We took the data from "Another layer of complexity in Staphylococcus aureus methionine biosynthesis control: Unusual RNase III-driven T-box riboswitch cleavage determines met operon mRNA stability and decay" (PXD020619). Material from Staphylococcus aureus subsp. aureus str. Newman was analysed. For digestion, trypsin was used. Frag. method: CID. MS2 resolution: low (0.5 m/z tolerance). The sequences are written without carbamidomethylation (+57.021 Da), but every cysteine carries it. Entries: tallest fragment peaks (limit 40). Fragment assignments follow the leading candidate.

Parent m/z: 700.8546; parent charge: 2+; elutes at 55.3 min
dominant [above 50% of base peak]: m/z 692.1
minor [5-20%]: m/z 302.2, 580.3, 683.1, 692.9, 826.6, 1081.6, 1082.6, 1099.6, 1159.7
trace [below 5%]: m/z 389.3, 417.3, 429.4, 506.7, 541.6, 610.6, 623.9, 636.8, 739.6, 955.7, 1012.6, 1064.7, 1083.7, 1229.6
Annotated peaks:
ion	m/z
y(2) +FK[+8.0142]	302.2
y(3) +D	417.3
y(5) +GK[+8.0142]	610.6
y(7) +SE	826.6
y(9) +GE	1012.6
y(10) +F	1159.7
y(10)^2	580.3
b(3) +QLF	389.3
b(10)	1099.6
b(4)-NH3	429.4
b(10)-H2O	1081.6
b(10)-NH3	1082.6
b(11)-NH3	1229.6
p-H2O^2	692.1
b(10)-NH3 13C	1083.7
Assignment: QLFGESEGK[+8.0142]DFK[+8.0142]
Chance of being right: 0.99
Monoisotopic mass: 1399.6954 Da | Bonds covered: 6 of 11 | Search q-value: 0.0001 | From protein: Glucose-6-phosphate isomerase (pgi, A6QFH3) | Precursor neutral mass: 1399.695 Da | Residues whose order the peaks leave open: Q1-L2, G4-E5, S6-E7, G8-K9, F11-K12